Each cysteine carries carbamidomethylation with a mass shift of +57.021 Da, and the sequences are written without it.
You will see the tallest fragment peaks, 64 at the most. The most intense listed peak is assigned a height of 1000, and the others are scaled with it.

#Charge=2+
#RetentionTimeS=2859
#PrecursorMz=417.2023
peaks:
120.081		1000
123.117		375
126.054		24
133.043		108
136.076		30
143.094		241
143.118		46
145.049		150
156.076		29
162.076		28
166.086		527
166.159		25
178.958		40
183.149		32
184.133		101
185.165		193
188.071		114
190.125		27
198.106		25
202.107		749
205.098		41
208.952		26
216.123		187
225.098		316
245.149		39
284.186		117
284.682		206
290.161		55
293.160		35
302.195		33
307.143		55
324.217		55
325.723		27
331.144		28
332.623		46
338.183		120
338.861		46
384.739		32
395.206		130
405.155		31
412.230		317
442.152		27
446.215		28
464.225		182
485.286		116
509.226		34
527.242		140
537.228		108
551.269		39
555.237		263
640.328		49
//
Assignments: 166.086 [y1 +F], 225.098 [b2 +HS], 338.183 [b3 +I], 395.206 [b4 +G], 198.106 [b4^2+], 555.237 [b5 +C], 537.228 [b5-H2O], 527.242 [a5], 331.144 [IGC internal], 120.081 [F immonium], 133.043 [C(cam) immonium]
Proposed peptide: HSIGCLF (prob. 0.90)
Modified residues: only the fixed ones
Molecular formula: C37H56N10O10S
Error: -0.1 ppm
Matched intensity: 41%
Cleavages seen: 5 of 6
Measured neutral mass: 832.390 Da
Residues the ladder does not order: H1-S2

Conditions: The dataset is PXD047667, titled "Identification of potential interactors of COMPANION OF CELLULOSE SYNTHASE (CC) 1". The sample comes from Arabidopsis thaliana. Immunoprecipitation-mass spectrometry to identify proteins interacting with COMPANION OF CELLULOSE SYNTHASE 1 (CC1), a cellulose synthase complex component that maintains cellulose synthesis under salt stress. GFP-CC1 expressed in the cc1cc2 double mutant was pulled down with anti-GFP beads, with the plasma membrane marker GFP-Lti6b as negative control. Sample conditions: material: seedlings; time: 10 days growth; medium: liquid half-strength Murashige and Skoog with 1% sucrose; extract: microsomal fraction, anti-GFP immunoprecipitation. The digest was prepared with trypsin. Acquisition: HCD on Q Exactive HF.